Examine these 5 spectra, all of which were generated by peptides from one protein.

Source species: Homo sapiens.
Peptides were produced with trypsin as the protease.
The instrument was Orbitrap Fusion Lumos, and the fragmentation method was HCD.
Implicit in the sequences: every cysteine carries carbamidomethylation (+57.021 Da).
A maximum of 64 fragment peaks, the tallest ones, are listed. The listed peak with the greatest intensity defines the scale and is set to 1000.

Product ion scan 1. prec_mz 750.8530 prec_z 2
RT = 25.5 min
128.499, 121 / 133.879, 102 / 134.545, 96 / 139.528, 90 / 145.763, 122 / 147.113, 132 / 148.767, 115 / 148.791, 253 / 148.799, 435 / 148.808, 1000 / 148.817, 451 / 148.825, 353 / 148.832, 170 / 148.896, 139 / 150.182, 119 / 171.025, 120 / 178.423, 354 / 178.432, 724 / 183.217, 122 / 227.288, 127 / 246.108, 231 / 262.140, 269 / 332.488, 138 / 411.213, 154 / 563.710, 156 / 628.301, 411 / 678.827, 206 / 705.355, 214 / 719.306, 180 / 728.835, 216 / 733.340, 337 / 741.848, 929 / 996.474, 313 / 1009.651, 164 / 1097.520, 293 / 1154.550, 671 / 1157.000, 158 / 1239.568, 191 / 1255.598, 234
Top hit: SGTTGTYQEWKDK 99%
Explained peaks: 147.113 -> y1+, 246.108 -> b3+, 262.140 -> y2+, 628.301 -> y10++, 678.827 -> y11++, 705.355 -> y5+, 741.848 -> precursor-H2O++, 996.474 -> y7+, 1097.520 -> y8+, 1154.550 -> y9+, 1239.568 -> b11+, 1255.598 -> y10+

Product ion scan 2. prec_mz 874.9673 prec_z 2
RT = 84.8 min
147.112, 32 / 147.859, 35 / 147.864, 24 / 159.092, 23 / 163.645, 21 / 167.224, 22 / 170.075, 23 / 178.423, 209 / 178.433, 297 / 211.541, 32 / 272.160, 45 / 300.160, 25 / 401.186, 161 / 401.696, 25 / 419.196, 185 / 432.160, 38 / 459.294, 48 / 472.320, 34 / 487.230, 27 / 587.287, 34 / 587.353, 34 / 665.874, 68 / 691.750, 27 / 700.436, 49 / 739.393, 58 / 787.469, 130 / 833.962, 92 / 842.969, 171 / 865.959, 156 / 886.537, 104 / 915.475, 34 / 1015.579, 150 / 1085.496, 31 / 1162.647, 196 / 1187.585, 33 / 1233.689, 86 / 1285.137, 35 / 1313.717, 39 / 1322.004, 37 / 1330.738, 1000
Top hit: LGTM[Oxidation]PAFEVSLQALQK 99%
Explained peaks: 147.112 -> y1+, 272.160 -> b3+, 401.186 -> b4-H2O+, 419.196 -> b4+, 459.294 -> y4+, 587.287 -> b6+, 587.353 -> y5+, 665.874 -> y12++, 700.436 -> y6+, 739.393 -> y13++, 787.469 -> y7+, 842.969 -> precursor-CH4SO++, 865.959 -> precursor-H2O++, 886.537 -> y8+, 1015.579 -> y9+, 1162.647 -> y10+, 1233.689 -> y11+, 1313.717 -> y12-NH3+, 1330.738 -> y12+

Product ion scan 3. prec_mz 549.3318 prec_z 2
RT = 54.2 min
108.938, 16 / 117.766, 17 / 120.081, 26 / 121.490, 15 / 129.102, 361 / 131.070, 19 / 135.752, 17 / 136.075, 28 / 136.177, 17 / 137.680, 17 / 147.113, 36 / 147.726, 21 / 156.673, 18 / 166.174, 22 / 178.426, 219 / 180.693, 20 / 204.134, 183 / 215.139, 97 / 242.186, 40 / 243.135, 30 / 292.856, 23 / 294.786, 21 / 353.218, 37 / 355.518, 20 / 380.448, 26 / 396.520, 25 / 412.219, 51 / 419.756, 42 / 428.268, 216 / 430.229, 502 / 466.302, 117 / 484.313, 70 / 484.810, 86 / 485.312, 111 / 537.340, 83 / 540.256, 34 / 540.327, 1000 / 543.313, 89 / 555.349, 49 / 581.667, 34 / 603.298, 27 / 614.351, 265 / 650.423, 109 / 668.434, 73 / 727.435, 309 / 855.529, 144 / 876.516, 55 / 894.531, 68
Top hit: ELKLAIPEGK 99%
Explained peaks: 129.102 -> y1-H2O+, 147.113 -> y1+, 204.134 -> y2+, 215.139 -> a2+, 242.186 -> internal LK, 243.135 -> b2+, 353.218 -> b3-H2O+, 412.219 -> y4-H2O+, 419.756 -> y8-NH3++, 428.268 -> y8++, 430.229 -> y4+, 466.302 -> b4-H2O+, 484.313 -> b4+, 484.810 -> y9++, 537.340 -> b5-H2O+, 540.327 -> precursor-H2O++, 543.313 -> y5+, 555.349 -> b5+, 614.351 -> y6+, 650.423 -> b6-H2O+, 668.434 -> b6+, 727.435 -> y7+, 855.529 -> y8+, 876.516 -> b8-H2O+, 894.531 -> b8+

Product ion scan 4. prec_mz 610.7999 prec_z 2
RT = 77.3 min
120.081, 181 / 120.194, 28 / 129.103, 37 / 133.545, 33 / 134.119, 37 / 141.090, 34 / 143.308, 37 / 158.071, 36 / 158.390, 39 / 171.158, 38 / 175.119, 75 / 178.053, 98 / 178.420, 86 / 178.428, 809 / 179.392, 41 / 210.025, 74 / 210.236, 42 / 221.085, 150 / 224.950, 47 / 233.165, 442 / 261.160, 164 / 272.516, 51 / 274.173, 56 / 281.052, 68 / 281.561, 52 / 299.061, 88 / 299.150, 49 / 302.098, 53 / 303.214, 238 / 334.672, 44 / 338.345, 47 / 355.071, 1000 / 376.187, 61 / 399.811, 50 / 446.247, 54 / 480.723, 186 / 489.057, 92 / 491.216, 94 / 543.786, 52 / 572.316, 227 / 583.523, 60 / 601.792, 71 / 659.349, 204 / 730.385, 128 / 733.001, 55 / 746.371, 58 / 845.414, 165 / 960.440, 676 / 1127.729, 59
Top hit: FLDDASPGDKR 99%
Explained peaks: 120.081 -> F immonium, 175.119 -> y1+, 233.165 -> a2+, 261.160 -> b2+, 302.098 -> internal DDA, 303.214 -> y2+, 376.187 -> b3+, 480.723 -> y9++, 491.216 -> b4+, 572.316 -> y5+, 601.792 -> precursor-H2O++, 659.349 -> y6+, 730.385 -> y7+, 845.414 -> y8+, 960.440 -> y9+

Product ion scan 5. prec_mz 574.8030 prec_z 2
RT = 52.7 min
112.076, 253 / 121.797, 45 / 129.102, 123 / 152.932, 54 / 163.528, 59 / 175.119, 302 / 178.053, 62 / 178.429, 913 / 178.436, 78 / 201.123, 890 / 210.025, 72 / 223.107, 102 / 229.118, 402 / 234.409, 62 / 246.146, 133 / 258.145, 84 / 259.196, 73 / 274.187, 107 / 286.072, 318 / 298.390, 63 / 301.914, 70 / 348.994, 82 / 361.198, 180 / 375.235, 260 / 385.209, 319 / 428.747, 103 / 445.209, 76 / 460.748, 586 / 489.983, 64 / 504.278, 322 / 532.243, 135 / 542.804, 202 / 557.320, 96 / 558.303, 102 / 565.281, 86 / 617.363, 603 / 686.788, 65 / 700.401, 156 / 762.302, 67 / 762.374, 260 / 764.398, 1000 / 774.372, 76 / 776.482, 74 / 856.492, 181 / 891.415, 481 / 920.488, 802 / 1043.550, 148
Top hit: DLK[Formyl]M[Oxidation]LETVR 90%
Explained peaks: 175.119 -> y1+, 201.123 -> a2+, 229.118 -> b2+, 274.187 -> y2+, 375.235 -> y3+, 385.209 -> b3+, 428.747 -> y7-CH4SO++, 460.748 -> y7++, 504.278 -> y4+, 532.243 -> b4+, 542.804 -> precursor-CH4SO++, 617.363 -> y5+, 700.401 -> y6-CH4SO+, 764.398 -> y6+, 774.372 -> b6+, 856.492 -> y7-CH4SO+, 920.488 -> y7+

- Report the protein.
  Apolipoprotein B-100 (APOB, P04114).